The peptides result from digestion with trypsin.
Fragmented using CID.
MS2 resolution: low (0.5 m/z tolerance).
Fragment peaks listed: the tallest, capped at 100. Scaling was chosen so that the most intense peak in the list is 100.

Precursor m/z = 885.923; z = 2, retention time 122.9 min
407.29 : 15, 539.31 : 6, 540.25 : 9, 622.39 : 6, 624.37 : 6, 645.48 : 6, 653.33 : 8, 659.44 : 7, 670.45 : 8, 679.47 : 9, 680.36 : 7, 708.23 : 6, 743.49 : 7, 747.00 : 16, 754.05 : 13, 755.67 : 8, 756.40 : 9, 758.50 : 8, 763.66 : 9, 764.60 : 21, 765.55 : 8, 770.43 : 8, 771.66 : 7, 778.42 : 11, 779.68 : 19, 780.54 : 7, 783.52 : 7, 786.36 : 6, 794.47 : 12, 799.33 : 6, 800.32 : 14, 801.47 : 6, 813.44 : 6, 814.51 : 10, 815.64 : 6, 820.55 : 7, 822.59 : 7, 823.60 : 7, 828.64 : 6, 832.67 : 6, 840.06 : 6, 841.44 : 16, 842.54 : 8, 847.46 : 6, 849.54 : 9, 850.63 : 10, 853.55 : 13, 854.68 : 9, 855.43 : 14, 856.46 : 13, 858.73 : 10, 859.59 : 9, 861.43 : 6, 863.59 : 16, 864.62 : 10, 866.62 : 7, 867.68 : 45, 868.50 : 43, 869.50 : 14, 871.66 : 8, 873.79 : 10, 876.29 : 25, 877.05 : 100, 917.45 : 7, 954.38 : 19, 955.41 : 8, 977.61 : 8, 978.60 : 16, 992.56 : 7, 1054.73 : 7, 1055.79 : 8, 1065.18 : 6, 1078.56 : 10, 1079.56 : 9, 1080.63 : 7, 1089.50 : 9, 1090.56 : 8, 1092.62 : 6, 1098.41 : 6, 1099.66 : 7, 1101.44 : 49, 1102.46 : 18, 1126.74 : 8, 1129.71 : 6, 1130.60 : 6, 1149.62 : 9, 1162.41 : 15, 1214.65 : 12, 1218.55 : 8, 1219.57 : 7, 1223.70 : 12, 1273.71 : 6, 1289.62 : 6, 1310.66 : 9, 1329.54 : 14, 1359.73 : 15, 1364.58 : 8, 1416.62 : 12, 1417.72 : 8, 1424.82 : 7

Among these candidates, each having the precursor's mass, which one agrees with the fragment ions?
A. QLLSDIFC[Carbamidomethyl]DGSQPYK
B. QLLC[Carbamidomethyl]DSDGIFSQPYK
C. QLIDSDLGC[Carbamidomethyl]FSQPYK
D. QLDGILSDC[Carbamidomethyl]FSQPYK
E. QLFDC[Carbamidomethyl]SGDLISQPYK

Candidate A, QLLSDIFC[Carbamidomethyl]DGSQPYK. Compare the matched b and y ions: 15 for A, 8 for B, 9 for C, 8 for D and 5 for E.

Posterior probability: 99%
Ion assignments: 407.29 -> y3, 539.31 -> b5-H2O, 540.25 -> b5-NH3, 622.39 -> y5, 653.33 -> b6-NH3, 670.45 -> b6, 679.47 -> y6, 794.47 -> y7, 799.33 -> b7-H2O, 800.32 -> b7-NH3, 801.47 -> b7-NH3 M+1, 877.05 -> precursor-H2O 2+, 954.38 -> y8, 955.41 -> y8 M+1, 1092.62 -> b9, 1101.44 -> y9, 1102.46 -> y9 M+1, 1149.62 -> b10, 1214.65 -> y10, 1218.55 -> b11-H2O, 1329.54 -> y11, 1364.58 -> b12, 1416.62 -> y12, 1417.72 -> y12 M+1